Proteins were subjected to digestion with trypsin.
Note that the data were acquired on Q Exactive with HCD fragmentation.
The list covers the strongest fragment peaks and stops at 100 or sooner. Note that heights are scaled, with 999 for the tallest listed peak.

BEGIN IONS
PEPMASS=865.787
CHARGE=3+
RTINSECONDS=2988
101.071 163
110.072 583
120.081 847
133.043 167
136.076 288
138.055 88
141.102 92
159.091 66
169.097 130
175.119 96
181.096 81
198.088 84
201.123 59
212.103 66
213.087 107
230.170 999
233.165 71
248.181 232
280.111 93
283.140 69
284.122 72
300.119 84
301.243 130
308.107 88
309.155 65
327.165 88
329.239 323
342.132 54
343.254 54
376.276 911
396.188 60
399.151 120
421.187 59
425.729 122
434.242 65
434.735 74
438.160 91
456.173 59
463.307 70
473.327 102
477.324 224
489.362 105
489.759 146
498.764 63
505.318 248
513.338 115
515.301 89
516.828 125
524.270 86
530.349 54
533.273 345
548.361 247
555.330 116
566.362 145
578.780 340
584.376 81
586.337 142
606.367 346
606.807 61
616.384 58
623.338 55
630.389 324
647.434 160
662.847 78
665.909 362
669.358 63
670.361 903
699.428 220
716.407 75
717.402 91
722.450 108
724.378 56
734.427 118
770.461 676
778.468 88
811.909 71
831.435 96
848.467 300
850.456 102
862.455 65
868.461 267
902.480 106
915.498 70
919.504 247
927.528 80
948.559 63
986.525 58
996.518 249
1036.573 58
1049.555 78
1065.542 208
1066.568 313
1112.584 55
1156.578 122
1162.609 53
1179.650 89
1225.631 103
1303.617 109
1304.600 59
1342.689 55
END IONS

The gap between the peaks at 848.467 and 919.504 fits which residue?
A difference of 71.037 is observed; it matches alanine (A), residue mass 71.037.

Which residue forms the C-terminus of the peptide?
Lysine, i.e. K.

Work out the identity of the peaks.
- 230.170: intact tag
- 376.276: y1+
- 670.361: b4+
- 120.081: immonium F
- 606.367: y3+
- 329.239: b1+
- 1066.568: y7+
- 848.467: y5+
- 868.461: b6+
- 996.518: b7+
- 505.318: y2+
- 919.504: y6+
- 133.043: immonium C(cam)
- 101.071: immonium Q
- 301.243: a1+
- 734.427: y4+
- 555.330: b3+
- 1303.617: b9+
- 902.480: y6-NH3+
- 850.456: b6-H2O+
- 831.435: y5-NH3+
- 717.402: y4-NH3+
- 1179.650: y8+
- 327.165: PTQ internal
- 1049.555: y7-NH3+
- 716.407: y4-H2O+
- 309.155: PTQ-H2O internal
- 421.187: C(cam)FL internal
- 342.132: PED internal

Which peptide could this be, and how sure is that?
(tmt)-VPEDPTQC(cam)FLLFANQTEK(tmt) (prob. 99%)

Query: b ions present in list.
b1, b3, b4, b6, b7 and b9.